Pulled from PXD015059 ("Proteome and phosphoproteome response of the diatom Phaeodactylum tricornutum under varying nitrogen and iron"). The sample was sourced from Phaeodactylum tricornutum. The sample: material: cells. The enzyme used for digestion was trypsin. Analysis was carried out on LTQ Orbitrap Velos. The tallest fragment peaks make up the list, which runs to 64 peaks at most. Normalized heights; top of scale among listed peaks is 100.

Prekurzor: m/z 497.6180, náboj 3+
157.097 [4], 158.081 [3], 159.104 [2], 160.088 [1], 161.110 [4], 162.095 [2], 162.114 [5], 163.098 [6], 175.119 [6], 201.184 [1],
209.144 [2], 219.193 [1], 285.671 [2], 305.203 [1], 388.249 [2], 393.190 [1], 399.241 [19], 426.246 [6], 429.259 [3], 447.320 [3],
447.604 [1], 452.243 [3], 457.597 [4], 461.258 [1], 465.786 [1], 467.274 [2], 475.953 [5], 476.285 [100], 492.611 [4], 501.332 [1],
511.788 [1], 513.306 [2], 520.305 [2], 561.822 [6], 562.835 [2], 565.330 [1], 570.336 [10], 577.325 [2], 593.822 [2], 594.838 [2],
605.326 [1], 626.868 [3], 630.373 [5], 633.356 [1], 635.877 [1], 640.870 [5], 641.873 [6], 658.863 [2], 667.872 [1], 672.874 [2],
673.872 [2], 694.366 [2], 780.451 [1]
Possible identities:
1. (+304.21)-M(+15.99)IEARPAVQR (confidence 0.99)
Mods: an iTRAQ 8-plex tag on the N-terminus and oxidation on M1; Formula: C56[13C]7H111N20[15N]O18S; Intensity explained: 61%; Observed mass: 1489.832 Da
Annotated peaks: 175.12 y1; 285.67 y5^2+; 399.24 y7^2+; 452.24 b1; 461.26 b5^2+; 476.29 precursor-64^3+; 501.33 b2-64; 511.79 y9-17^2+; 520.31 y9^2+; 565.33 b2; 570.34 y5; 594.84 b8^2+; 630.37 b3-64; 658.86 b9^2+; 694.37 b3; 780.45 y7-17